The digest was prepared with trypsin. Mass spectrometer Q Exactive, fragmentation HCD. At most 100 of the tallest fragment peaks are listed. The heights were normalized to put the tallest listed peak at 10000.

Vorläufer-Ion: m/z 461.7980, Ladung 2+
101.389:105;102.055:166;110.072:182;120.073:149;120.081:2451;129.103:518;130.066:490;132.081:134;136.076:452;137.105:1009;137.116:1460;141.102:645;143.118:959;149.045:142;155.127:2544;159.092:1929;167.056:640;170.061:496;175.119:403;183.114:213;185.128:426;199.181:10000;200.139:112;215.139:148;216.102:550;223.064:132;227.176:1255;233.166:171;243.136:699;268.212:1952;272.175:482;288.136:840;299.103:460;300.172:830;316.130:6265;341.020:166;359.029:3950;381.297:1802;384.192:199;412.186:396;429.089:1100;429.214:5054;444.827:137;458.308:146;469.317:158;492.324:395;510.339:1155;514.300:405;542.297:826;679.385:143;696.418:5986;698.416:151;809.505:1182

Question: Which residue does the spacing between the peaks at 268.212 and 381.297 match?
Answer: With a residue mass of 113.084, leucine or isoleucine (L/I) matches the gap of 113.085.

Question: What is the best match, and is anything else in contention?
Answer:
- IIWELIK(+8.01), 99%

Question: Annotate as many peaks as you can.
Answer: 102.06 = immonium E, 137.12 = y1-H2O, 155.13 = y1, 159.09 = immonium W, 199.18 = a2, 215.14 = internal EL-CO, 227.18 = b2, 243.14 = internal EL, 268.21 = y2, 272.18 = internal IW-CO, 288.14 = internal WE-CO, 300.17 = internal IW, 316.13 = internal WE, 381.30 = y3, 429.21 = internal IWE, 492.32 = y4-H2O, 510.34 = y4, 514.30 = a4, 542.30 = b4, 679.39 = y5-NH3, 696.42 = y5, 809.51 = y6

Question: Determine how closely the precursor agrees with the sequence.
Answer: The theoretical m/z is 461.7962, which gives an error of +3.9 ppm.

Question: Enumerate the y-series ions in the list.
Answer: y1, y2, y3, y4, y5 and y6.

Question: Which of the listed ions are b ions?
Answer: b2 and b4.

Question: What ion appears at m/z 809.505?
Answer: m/z 809.505 is y6: the last 6 residues (IWELIK), charge 1+.